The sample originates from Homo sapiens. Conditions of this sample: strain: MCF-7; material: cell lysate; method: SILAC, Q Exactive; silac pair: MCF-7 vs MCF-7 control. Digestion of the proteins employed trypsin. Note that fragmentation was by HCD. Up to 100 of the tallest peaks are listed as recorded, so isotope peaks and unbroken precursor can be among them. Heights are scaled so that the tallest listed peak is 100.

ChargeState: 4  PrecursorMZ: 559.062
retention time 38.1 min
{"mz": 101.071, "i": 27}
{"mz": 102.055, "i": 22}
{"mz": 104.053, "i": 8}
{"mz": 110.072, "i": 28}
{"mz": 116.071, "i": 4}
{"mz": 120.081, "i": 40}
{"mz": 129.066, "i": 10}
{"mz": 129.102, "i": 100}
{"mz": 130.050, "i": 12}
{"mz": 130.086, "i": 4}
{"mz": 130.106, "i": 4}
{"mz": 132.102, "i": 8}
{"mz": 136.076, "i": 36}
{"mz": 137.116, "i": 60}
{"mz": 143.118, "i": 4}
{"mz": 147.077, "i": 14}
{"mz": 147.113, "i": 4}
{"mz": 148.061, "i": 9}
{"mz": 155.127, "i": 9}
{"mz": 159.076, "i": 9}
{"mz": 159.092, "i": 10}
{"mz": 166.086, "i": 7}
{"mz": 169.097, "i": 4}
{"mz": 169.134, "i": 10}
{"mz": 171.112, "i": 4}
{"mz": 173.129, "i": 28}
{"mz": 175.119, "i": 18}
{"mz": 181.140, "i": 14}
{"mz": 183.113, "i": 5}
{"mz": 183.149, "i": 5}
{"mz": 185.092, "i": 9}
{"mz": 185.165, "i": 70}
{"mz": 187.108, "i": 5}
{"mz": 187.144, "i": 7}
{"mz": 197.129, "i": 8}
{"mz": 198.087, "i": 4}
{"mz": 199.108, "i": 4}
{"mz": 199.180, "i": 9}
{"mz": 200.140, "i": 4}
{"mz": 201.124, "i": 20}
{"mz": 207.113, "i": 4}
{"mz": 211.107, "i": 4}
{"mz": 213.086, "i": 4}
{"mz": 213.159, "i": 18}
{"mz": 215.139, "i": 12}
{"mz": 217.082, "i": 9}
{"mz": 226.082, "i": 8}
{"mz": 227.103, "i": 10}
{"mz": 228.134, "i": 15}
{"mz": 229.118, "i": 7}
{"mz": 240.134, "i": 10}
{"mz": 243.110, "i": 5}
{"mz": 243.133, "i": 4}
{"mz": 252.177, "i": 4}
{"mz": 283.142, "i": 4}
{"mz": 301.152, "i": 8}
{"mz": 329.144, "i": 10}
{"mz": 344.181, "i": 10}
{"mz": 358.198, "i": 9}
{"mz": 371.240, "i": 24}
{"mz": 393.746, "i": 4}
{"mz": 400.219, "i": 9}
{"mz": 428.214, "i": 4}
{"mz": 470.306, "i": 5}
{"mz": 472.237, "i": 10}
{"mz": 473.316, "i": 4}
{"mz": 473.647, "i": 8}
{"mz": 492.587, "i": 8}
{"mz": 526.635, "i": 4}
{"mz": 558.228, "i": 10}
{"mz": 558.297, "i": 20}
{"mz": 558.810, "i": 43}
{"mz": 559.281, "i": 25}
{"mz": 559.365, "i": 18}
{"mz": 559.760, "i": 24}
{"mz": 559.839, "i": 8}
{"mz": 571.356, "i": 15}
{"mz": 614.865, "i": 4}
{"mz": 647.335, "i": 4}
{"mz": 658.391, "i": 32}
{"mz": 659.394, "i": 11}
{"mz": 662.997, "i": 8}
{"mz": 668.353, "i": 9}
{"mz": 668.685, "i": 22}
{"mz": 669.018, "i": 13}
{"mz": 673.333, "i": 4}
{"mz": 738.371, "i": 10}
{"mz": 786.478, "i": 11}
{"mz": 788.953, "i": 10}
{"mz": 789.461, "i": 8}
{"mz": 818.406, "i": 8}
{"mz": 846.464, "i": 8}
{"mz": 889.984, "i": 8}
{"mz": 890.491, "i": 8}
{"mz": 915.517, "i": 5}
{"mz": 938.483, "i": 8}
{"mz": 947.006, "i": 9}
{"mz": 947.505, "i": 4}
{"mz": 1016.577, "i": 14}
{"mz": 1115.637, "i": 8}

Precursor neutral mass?
Neutral mass: 2232.219 Da; formula: (m/z − 1.00728) × 4.

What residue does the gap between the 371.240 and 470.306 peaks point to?
Observed 99.066, residue mass 99.068, matched to valine (V).

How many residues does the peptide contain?
It has 20 residues.

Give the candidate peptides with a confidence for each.
* IVQNSN[Deamidated]GYKIVTEKSTVPVR - 99%

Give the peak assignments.
175.119 is y1, 371.240 is y3, 470.306 is y4, 571.356 is y5, 658.391 is y6, 786.478 is y7, 393.746 is y7++, 915.517 is y8, 1016.577 is y9, 1115.637 is y10, 614.865 is y11++, 788.953 is y14++, 846.464 is y15++, 889.984 is y16++, 947.006 is y17++, 213.159 is b2, 938.483 is y17-NH3++, 185.165 is a2, 101.071 is Q immonium, 102.055 is E immonium, 136.076 is Y immonium, 659.394 is y6 isotope, 789.461 is y14++ isotope, 890.491 is y16++ isotope, 947.505 is y17++ isotope

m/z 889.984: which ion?
The peak at m/z 889.984 belongs to y16++, i.e. the last 16 residues (SNGYKIVTEKSTVPVR), charge 2+.

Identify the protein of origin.
UDP-glucose 6-dehydrogenase (UGDH, O60701), residues 116 to 135.

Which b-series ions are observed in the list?
b2.